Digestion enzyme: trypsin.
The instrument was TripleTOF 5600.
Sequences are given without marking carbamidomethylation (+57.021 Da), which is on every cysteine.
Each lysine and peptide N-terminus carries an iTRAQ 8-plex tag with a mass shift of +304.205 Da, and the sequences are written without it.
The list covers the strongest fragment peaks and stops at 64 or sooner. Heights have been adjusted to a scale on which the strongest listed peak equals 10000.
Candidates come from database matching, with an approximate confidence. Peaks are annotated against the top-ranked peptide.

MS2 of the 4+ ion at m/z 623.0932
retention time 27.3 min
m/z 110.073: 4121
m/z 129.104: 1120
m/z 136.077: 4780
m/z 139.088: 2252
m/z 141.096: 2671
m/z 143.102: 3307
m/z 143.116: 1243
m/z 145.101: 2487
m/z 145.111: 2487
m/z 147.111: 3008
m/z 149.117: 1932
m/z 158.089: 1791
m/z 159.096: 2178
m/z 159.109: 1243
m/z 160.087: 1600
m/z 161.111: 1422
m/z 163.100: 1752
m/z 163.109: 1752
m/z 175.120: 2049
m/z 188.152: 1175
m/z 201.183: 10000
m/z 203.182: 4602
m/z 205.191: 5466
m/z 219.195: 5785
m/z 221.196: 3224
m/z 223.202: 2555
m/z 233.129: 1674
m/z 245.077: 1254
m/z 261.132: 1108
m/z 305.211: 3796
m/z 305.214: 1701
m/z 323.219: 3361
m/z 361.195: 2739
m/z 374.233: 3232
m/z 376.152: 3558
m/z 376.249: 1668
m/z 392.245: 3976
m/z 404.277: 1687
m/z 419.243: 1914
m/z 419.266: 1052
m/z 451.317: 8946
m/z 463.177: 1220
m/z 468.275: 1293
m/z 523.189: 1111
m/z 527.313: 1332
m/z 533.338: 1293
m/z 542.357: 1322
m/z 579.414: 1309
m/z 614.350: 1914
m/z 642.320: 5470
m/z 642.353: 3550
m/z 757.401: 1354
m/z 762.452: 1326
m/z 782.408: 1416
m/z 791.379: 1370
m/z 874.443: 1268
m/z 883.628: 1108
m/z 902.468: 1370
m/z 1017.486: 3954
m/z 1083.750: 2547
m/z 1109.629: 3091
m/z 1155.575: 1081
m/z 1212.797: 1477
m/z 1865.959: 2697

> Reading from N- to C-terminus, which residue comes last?
Residue: lysine (K).

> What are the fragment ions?
451.317 (y1 +K), 883.628 (y2 +K), 1083.750 (y4 +SI), 1212.797 (y5 +E), 392.245 (b1 +S), 642.353 (b3 +YS), 902.468 (b5 +PY), 1017.486 (b6 +D), 527.313 (a2), 614.350 (a3), 136.077 (Y immonium), 305.214 (tag ion)

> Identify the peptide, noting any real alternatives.
- SYSPYDM(ox)LESIKK (0.99)